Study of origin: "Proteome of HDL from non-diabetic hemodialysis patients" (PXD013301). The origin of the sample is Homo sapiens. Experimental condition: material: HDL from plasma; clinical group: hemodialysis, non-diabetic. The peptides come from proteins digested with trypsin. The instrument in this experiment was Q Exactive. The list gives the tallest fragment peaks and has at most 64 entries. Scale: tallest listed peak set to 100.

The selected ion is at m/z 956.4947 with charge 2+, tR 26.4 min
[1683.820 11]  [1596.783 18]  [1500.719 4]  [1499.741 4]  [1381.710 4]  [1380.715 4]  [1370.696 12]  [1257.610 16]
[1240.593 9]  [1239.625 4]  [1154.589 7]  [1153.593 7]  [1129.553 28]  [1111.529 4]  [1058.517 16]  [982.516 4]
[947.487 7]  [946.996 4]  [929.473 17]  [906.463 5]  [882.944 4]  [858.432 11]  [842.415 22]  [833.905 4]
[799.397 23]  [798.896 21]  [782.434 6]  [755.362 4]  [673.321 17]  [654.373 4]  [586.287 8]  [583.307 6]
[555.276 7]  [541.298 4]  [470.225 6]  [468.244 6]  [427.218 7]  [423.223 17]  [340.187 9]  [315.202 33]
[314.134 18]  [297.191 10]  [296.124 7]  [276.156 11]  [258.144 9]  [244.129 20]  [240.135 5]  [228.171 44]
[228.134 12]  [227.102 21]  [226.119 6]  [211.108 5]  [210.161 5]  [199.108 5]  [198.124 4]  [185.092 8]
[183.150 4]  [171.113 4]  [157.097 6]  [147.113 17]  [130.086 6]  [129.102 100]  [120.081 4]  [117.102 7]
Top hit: VKSPELQAEAK(cm)SYFEK - 40%
Fragment ions:
[1683.820 11][?]  [1596.783 18][?]  [1500.719 4][y_12]  [1499.741 4][?]  [1381.710 4][?]  [1380.715 4][?]  [1370.696 12][?]  [1257.610 16][?]
[1240.593 9][y_10-H2O]  [1239.625 4][?]  [1154.589 7][?]  [1153.593 7][?]  [1129.553 28][?]  [1111.529 4][?]  [1058.517 16][?]  [982.516 4][b_9]
[947.487 7][precursor-H2O(2+)]  [946.996 4][?]  [929.473 17][?]  [906.463 5][?]  [882.944 4][?]  [858.432 11][?]  [842.415 22][?]  [833.905 4][y_14-H2O(2+)]
[799.397 23][y_13(2+)]  [798.896 21][?]  [782.434 6][b_7]  [755.362 4][?]  [673.321 17][y_5]  [654.373 4][?]  [586.287 8][y_4]  [583.307 6][?]
[555.276 7][?]  [541.298 4][b_5]  [470.225 6][?]  [468.244 6][int PELQ]  [427.218 7][int SPEL]  [423.223 17][y_3]  [340.187 9][int PEL]  [315.202 33][b_3]
[314.134 18][int SPE]  [297.191 10][b_3-H2O]  [296.124 7][int SPE-H2O]  [276.156 11][y_2]  [258.144 9][y_2-H2O]  [244.129 20][?]  [240.135 5][?]  [228.171 44][b_2]
[228.134 12][?]  [227.102 21][?]  [226.119 6][?]  [211.108 5][?]  [210.161 5][b_2-H2O]  [199.108 5][?]  [198.124 4][?]  [185.092 8][?]
[183.150 4][?]  [171.113 4][?]  [157.097 6][?]  [147.113 17][y_1]  [130.086 6][y_1-NH3]  [129.102 100][y_1-H2O]  [120.081 4][imm. F]  [117.102 7][?]